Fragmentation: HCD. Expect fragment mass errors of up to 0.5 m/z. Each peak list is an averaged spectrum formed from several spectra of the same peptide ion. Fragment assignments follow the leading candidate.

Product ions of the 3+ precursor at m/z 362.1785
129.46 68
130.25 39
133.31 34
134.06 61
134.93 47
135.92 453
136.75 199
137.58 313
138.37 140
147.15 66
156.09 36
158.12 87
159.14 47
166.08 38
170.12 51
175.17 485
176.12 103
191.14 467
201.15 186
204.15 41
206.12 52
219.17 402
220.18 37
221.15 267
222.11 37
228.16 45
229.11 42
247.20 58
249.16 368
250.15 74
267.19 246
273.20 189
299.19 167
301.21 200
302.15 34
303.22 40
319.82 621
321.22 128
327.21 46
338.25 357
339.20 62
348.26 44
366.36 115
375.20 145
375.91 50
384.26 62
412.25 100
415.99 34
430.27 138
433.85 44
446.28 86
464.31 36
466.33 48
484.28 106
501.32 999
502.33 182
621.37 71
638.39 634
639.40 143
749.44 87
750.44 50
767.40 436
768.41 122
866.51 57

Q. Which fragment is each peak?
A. 175.17 is y1; 338.25 is y2; 501.32 is y3; 638.39 is y4; 319.82 is y4(2+); 767.40 is y5; 384.26 is y5(2+); 866.51 is y6; 433.85 is y6(2+); 219.17 is b2; 158.12 is y1-NH3; 321.22 is y2-NH3; 484.28 is y3-NH3; 621.37 is y4-NH3; 375.20 is y5-H2O(2+); 201.15 is b2-H2O; 301.21 is b3-NH3; 191.14 is a2; 502.33 is y3 13C; 639.40 is y4 13C; 768.41 is y5 13C

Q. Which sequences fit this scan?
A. AFVEHYYR
Certainty: 99%

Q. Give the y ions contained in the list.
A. y1, y2, y3, y4, y5 and y6.

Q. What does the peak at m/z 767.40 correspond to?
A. The ion y5 gives the peak at m/z 767.40; it corresponds to the last 5 residues (EHYYR), charge 1+.

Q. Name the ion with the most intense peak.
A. The m/z 501.32 peak is y3, meaning the last 3 residues (YYR), charge 1+.